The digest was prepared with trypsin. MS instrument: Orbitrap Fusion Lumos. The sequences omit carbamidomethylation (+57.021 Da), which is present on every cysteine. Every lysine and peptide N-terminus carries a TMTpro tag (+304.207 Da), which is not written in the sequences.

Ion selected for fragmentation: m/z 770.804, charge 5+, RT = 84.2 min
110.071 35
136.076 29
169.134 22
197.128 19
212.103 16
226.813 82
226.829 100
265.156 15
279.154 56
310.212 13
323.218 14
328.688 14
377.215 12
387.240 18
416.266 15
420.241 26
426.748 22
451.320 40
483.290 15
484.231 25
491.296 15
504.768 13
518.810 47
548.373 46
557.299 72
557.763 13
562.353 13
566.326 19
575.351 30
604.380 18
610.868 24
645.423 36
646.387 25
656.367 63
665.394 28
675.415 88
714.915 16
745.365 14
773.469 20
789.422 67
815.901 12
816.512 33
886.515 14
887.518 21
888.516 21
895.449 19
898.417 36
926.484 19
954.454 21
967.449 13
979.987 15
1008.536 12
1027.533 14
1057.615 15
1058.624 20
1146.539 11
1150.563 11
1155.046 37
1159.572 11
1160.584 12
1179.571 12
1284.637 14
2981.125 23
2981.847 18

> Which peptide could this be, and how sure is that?
1. N[Deamidated]HVPVLAIAAHIPSSEIGSGYFQETHPQELFR (prob. 0.99)

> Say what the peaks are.
557.299 → b2
789.422 → y6
656.367 → b3
279.154 → b2++
518.810 → b7++
1155.046 → y20++
898.417 → y15++
110.071 → H immonium
575.351 → b8++
136.076 → Y immonium
420.241 → b1
646.387 → b10++
610.868 → b9++
426.748 → b5++
169.134 → int VP-CO
926.484 → y7
197.128 → int VP
714.915 → b11++
483.290 → b6++
1027.533 → y8
1284.637 → y10
328.688 → b3++
310.212 → int PVL
377.215 → b4++
1146.539 → y20-NH3++

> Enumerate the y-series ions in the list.
y6, y7, y8, y10, y15 and y20.

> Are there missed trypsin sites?
Missed sites: 0.